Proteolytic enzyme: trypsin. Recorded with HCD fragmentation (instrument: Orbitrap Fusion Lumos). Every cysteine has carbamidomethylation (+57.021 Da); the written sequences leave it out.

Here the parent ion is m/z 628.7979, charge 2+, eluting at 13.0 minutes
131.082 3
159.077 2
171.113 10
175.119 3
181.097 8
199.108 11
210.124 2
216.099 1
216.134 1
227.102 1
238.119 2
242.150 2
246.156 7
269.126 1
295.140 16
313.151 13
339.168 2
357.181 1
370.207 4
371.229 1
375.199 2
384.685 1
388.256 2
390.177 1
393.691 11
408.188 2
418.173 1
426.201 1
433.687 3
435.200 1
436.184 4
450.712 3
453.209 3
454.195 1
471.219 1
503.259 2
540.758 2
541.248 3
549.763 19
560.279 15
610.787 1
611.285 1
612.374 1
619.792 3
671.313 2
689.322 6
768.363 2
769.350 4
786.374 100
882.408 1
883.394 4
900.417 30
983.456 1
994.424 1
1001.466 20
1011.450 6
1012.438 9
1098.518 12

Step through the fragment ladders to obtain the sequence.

Given a precursor m/z of 628.7979 and a charge of 2+, the neutral mass equals 1255.581 Da.

Starting from water plus a proton (19.018), the y series reads from the C-terminus:
y1 175.119: +156.101 = R
y2 246.156: +71.037 = A
y3 375.199: +129.043 = E
y4 503.259: +128.060 = Q
y5 560.279: +57.020 = G
y6 689.322: +129.043 = E
y7 786.374: +97.052 = P
y8 900.417: +114.043 = N
y9 1001.466: +101.049 = T
y10 1098.518: +97.052 = P
Beyond the last y ion, up to the whole peptide (MH+): 158.07 = tentatively A + S, or G + T, order unknown

Take a proton (1.007) as the start and read the b series from the N-terminus:
b2 159.077: +158.070 = tentatively A + S, or G + T, order unknown
b4 357.181: +198.104 = tentatively P + T, order unknown
b5 471.219: +114.038 = N

Together the steps give [158.070 Da]PTNPEGQEAR, with each open stretch written as its mass.

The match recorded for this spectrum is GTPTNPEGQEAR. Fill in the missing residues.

Gap 158.070 -> GT (158.069)
Calculated mass 1255.579 Da; observed 1255.581 Da.

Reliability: 0.99
Marked peaks: 786.374 y7 | 900.417 y8 | 1001.466 y9 | 549.763 y10^2 | 295.140 int PTN-H2O | 560.279 y5 | 313.151 int PTN | 1098.518 y10 | 393.691 y7^2 | 199.108 int TP | 171.113 int TP-CO | 181.097 int TP-H2O | 246.156 y2 | 689.322 y6 | 769.350 y7-NH3 | 883.394 y8-NH3 | 175.119 y1 | 453.209 b5-H2O | 450.712 y8^2 | 619.792 p-H2O^2 | 131.082 a2 | 541.248 y10-NH3^2 | 238.119 b3-H2O | 159.077 b2 | 768.363 y7-H2O | 375.199 y3 | 671.313 y6-H2O | 339.168 b4-H2O | 540.758 y10-H2O^2 | 503.259 y4 | 471.219 b5 | 384.685 y7-H2O^2 | 216.099 int TN | 454.195 b5-NH3 | 983.456 y9-H2O | 357.181 b4 | 227.102 int PE